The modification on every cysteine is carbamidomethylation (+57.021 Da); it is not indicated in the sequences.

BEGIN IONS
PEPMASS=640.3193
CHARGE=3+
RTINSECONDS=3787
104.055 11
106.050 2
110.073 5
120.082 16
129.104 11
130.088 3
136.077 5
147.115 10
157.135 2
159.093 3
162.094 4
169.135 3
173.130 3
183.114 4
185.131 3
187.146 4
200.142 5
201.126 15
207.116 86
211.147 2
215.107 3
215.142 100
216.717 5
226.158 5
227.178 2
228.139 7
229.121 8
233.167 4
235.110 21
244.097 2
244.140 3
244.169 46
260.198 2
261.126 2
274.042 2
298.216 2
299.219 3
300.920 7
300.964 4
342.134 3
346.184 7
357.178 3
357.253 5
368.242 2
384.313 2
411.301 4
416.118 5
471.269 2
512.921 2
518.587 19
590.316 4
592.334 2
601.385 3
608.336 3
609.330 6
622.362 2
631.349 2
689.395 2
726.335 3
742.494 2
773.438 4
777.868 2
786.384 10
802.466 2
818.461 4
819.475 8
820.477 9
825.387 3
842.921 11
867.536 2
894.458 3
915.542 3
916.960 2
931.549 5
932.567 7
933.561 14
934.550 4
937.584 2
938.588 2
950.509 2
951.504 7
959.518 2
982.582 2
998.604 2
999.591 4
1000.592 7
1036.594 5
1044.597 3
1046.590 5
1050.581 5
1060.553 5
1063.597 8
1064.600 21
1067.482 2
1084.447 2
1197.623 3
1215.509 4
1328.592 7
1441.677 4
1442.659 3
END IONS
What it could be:
  SFIDQMHTWGDMLLPK | near certain, 99%
Mods: none; Formula: C87H131N21O24S2; Monoisotopic mass: 1917.9117 Da; Share of listed intensity explained: 38%; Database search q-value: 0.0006; Protein: DNA repair protein RecO (recO, A0AAW9K0T8); Position in protein: 241-256; Order not shown by the fragments: S1-F2, D4-M6, G10-D11, M12-L13
Marked peaks: 147.12: y1 +K, 244.17: y2 +P, 357.25: y3 +L, 601.39: y5 +ML, 773.44: y7 +GD, 959.52: y8 +W, 1060.55: y9 +T, 1197.62: y10 +H, 786.38: y13(2+) +DQM, 842.92: y14(2+) +I, 235.11: b2 +SF, 129.10: y1-H2O, 130.09: y1-NH3, 226.16: y2-H2O, 590.32: y10-H2O(2+), 777.87: y13-NH3(2+), 207.12: a2, 104.06: Imm-M, 110.07: Imm-H, 120.08: Imm-F, 159.09: Imm-W

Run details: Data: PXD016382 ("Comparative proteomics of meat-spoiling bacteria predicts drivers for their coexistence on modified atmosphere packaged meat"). The sample: material: bacterial cells; medium: meat simulation medium; time: exponential growth phase. The proteins were cleaved with trypsin. Fragmentation was carried out by HCD, with Q Exactive HF-X as the instrument.